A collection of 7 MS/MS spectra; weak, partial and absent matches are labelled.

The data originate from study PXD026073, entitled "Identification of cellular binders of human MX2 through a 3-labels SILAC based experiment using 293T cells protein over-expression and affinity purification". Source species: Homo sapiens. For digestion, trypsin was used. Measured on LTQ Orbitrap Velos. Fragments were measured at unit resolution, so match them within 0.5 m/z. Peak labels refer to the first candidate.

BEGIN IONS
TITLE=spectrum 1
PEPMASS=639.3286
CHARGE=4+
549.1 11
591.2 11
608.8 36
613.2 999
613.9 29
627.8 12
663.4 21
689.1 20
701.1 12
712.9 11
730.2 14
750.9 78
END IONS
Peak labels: -
Candidate peptides: not identified

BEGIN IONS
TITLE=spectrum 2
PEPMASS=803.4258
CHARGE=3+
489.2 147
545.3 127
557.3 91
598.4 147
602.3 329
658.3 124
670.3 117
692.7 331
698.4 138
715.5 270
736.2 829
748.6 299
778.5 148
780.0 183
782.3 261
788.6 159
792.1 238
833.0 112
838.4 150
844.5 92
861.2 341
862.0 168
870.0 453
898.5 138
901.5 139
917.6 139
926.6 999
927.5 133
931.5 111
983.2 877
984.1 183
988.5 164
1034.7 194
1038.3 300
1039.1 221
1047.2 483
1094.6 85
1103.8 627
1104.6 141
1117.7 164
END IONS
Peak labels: 545.3: y4, 557.3: b5, 598.4: y9++ or b10-H2O++, 658.3: y5 or b11++, 670.3: b6, 736.2: y17+++, 748.6: y11++, 780.0: y18+++, 844.5: y6, 870.0: y13++, 926.6: y14++, 931.5: y7, 983.2: y15++, 1047.2: y16++, 1094.6: y8, 1103.8: y17++, 1117.7: b18++
Candidate peptides:
#1 AMLQLLQDK[+57.0215]DTYSWLLKER: weak
#2 AMLQLLQDKD[+57.0215]TYSWLLKER: very weak
#3 AMLQLLQDKDTYSWLLK[+57.0215]ER: very weak
#4 AMLQLLQDKDTYSWLLKE[+57.0215]R: very weak
The peaks do not settle the modification site.

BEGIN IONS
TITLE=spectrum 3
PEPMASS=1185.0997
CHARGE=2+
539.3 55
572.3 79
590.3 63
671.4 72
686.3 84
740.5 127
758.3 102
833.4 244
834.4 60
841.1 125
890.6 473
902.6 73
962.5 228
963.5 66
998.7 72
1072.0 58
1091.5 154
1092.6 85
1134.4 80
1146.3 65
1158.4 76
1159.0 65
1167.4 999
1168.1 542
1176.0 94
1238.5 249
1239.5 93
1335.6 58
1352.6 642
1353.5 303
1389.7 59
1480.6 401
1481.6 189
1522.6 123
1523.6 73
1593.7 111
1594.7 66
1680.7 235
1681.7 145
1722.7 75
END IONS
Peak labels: 539.3: y4, 572.3: b5-H2O, 590.3: b5, 671.4: b6-H2O, 686.3: y5, 758.3: b7-H2O, 833.4: y6, 834.4: y6 13C, 841.1: y13++, 890.6: y14++, 962.5: y7, 963.5: y7 13C, 998.7: y16++, 1072.0: y17++, 1091.5: y8, 1092.6: y8 13C, 1176.0: precursor-H2O++, 1238.5: y9, 1239.5: y9 13C, 1335.6: y10-NH3, 1352.6: y10, 1353.5: y10 13C, 1389.7: b12-H2O, 1480.6: y11, 1481.6: y11 13C, 1593.7: y12, 1594.7: y12 13C, 1680.7: y13, 1681.7: y13 13C
Candidate peptides:
#1 [+42.0106]-LAFTDVSIKNFEEFFNLHR: moderate

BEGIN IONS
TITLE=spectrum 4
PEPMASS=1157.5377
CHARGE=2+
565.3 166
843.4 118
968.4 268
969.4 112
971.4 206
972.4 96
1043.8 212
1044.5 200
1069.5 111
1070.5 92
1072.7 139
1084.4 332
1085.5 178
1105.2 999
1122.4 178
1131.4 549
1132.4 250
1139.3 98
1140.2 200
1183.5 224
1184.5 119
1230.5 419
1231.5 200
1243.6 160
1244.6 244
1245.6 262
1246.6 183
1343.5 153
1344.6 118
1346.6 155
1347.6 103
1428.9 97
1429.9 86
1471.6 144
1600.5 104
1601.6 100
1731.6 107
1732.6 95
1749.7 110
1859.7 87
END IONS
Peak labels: 565.3: y4, 843.4: b6, 968.4: y7, 969.4: y7 13C, 971.4: b7, 972.4: b7 13C, 1072.7: y16++, 1084.4: b8, 1085.5: b8 13C, 1131.4: y8, 1132.4: y8 13C, 1183.5: b9, 1184.5: b9 13C, 1230.5: y9, 1231.5: y9 13C, 1343.5: y10, 1344.6: y10 13C, 1346.6: b10, 1347.6: b10 13C, 1471.6: y11, 1600.5: y12, 1601.6: y12 13C, 1731.6: y13, 1732.6: y13 13C, 1749.7: b13, 1859.7: y14 or b14-H2O
Candidate peptides:
#1 [+57.0215]-LHFQMEQIVYC[+57.0215]QDQVYR: moderate
#2 LH[+57.0215]FQMEQIVYC[+57.0215]QDQVYR: very weak
The peaks do not settle the modification site.

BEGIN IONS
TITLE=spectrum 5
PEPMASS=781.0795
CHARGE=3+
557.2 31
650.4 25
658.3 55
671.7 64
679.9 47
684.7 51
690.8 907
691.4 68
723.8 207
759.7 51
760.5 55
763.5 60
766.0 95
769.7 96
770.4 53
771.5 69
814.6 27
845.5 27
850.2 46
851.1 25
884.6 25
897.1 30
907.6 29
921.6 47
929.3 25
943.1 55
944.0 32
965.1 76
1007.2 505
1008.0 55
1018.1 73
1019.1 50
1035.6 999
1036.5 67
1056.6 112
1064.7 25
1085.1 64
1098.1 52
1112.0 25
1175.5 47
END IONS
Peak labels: 557.2: y4, 690.8: y17+++, 723.8: y18+++, 771.5: y6, 884.6: y7, 1018.1: b18++, 1035.6: y17++, 1085.1: y18++, 1098.1: b19++
Candidate peptides:
#1 ATVPC[+57.0215]LAEK[+57.0215]LTSELITHIC[+57.0215]K: very weak
#2 ATVPC[+57.0215]LAEKLTSE[+57.0215]LITHIC[+57.0215]K: very weak
#3 ATVPC[+57.0215]LAE[+57.0215]KLTSELITHIC[+57.0215]K: very weak
The peaks do not settle the modification site.

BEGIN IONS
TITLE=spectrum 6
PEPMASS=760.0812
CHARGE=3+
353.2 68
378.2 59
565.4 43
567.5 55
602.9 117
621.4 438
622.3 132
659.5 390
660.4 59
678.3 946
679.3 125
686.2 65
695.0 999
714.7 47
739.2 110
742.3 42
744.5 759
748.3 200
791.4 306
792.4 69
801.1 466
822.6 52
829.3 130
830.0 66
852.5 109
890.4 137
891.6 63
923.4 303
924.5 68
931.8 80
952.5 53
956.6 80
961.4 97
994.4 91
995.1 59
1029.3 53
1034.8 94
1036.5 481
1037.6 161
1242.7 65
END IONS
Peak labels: 378.2: y4, 567.5: b11++, 602.9: b12++, 621.4: y6, 622.3: y6 13C, 659.5: b13++, 678.3: y7, 679.3: y7 13C, 695.0: b14++, 739.2: b7, 744.5: b15++, 791.4: y8, 792.4: y8 13C, 801.1: b16++, 829.3: b17++, 852.5: b8, 890.4: y9, 891.6: y9 13C, 923.4: b9, 924.5: b9 13C, 956.6: y19++, 961.4: y10, 994.4: b20++, 1034.8: y21++, 1036.5: b10, 1037.6: b10 13C, 1242.7: y13
Candidate peptides:
#1 [+26.0157]-ALGVEQDLALPAIAVIGDQSSGK: moderate

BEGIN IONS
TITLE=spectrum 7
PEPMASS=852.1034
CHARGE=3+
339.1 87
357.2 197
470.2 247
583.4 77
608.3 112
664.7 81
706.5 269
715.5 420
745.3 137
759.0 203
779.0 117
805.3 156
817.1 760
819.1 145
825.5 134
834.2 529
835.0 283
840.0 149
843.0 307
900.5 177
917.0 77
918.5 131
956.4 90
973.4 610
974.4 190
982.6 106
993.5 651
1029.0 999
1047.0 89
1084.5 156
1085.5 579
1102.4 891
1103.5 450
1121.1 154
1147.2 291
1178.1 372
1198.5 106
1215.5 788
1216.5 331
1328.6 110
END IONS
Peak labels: 357.2: a4, 470.2: a5, 608.3: b7-H2O, 805.3: y7, 819.1: b16++, 900.5: y16++ or y8-H2O, 917.0: b18-H2O++, 918.5: y8, 973.4: b19-H2O++, 982.6: b19++, 993.5: y18++, 1029.0: y19++, 1047.0: b20++, 1085.5: y20++, 1121.1: y21++, 1147.2: b22++, 1178.1: y22++
Candidate peptides:
#1 AQNAIAGEGMGISH[+57.0215]ELITLEISSR: very weak
#2 AQNAIAGEGM[+57.0215]GISHELITLEISSR: very weak
#3 AQNAIAGEGMGISHE[+57.0215]LITLEISSR: very weak
#4 AQNAIAGE[+57.0215]GMGISHELITLEISSR: very weak
The peaks do not settle the modification site.